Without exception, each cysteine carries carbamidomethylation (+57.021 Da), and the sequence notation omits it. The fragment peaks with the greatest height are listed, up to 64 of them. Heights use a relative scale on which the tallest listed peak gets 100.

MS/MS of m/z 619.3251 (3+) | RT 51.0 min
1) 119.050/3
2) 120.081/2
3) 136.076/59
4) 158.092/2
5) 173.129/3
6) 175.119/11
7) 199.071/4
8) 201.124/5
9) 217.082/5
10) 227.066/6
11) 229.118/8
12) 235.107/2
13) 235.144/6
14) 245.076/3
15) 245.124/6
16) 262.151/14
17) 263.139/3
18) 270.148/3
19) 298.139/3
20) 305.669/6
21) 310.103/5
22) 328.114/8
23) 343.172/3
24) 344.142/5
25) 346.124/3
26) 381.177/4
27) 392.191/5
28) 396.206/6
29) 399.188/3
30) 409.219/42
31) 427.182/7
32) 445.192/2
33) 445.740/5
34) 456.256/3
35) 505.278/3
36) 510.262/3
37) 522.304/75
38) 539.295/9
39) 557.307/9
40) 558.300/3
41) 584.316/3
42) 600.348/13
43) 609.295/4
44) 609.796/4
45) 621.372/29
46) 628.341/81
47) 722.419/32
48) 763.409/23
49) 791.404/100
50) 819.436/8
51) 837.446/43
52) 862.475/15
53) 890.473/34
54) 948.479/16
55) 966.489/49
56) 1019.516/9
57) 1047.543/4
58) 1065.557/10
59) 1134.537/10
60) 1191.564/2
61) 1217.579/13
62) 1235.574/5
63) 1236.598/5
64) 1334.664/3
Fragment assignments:
  791.404 b(7)
  628.341 b(6)
  522.304 y(4)
  136.076 imm(Y)
  966.489 y(8)
  837.446 y(7)
  409.219 y(3)
  890.473 b(8)
  722.419 y(6)
  621.372 y(5)
  763.409 a(7)
  948.479 y(8)-H2O
  862.475 a(8)
  262.151 y(2)
  1217.579 b(11)-H2O
  600.348 a(6)
  175.119 y(1)
  1065.557 y(9)
  1134.537 b(10)
  1019.516 b(9)
  557.307 b(5)
  539.295 b(5)-H2O
  328.114 internal EDT-H2O
  819.436 y(7)-H2O
  229.118 internal VE
  396.206 b(7) 2+
  235.144 internal YV-CO
  227.066 internal ED-H2O
  305.669 b(6)-H2O 2+
  245.124 y(2)-NH3
  445.740 b(8) 2+
  201.124 internal TV
  392.191 y(3)-NH3
  217.082 internal DT
  609.796 b(11)-H2O 2+ 13C
  609.295 b(11)-H2O 2+
  199.071 internal DT-H2O
  1047.543 y(9)-H2O
  270.148 b(5)-H2O 2+
  173.129 internal TV-CO
  510.262 b(9) 2+
  245.076 internal ED
  263.139 internal YV
  505.278 y(4)-NH3
  456.256 b(4)
  343.172 b(3)
  346.124 internal EDT
  1334.664 b(12)
  120.081 imm(F)
  158.092 y(1)-NH3
  445.192 internal VEDT
  235.107 internal AY
Peptide matches: {"RGELTAYVEDTVLFSR": "99%"}
Explained intensity: 95%
Backbone bonds with an ion: 13 of 15
Precursor neutral mass: 1854.953 Da
Order not fixed by the main ion series: R1-E3

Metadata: This sample is of Homo sapiens origin. The peptides result from digestion with trypsin. Ions fragmented via HCD.